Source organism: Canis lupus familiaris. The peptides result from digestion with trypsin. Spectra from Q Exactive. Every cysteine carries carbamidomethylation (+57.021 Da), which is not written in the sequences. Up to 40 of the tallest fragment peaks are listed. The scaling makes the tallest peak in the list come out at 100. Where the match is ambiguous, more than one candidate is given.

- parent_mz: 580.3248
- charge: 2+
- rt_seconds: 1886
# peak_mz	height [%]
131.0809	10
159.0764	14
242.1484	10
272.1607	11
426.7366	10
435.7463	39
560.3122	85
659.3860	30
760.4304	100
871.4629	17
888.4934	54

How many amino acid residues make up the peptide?
A total of 11 residues.

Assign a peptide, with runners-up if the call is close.
SAIQTVGLQSR
Conf.: secure

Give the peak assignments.
a(2) at 131.0809, b(2) at 159.0764, int IQ at 242.1484, b(3) at 272.1607, y(8)-H2O^2 at 435.7463, y(5) at 560.3122, y(6) at 659.3860, y(7) at 760.4304, y(8)-NH3 at 871.4629, y(8) at 888.4934